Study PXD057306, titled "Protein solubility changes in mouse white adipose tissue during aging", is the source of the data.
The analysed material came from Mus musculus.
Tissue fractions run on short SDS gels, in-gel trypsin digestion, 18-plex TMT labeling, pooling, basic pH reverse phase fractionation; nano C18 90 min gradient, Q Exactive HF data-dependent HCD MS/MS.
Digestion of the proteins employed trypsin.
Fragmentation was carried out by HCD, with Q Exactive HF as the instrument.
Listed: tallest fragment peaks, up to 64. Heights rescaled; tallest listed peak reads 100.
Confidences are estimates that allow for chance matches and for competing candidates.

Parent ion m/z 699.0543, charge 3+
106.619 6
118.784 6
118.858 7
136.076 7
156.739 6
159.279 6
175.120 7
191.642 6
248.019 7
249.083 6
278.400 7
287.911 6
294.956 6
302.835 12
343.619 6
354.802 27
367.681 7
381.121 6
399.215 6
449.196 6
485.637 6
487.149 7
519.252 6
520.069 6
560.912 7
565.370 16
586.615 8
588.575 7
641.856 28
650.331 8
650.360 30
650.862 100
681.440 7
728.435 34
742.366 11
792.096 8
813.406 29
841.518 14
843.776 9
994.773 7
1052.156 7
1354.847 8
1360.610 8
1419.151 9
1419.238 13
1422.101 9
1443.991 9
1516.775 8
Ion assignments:
imm Y	136.08
y1	175.12
b2	565.37
b3	728.44
y6	742.37
y7	813.41
b4	841.52
Call: [+304.2071]-FLYIVNLDAPFEGHR - 0.90
Modifications: a TMTpro tag on the N-terminus
Chemical formula: C93[13C]7H148N22[15N]2O25
Calculated mass: 2094.1223 Da
Matched intensity: 21%
Cleavages seen: 6 of 14
Protein match: GATOR2 complex protein WDR59 (Wdr59, Q8C0M0)
Taxon: Mus musculus
Measured neutral mass: 2094.141 Da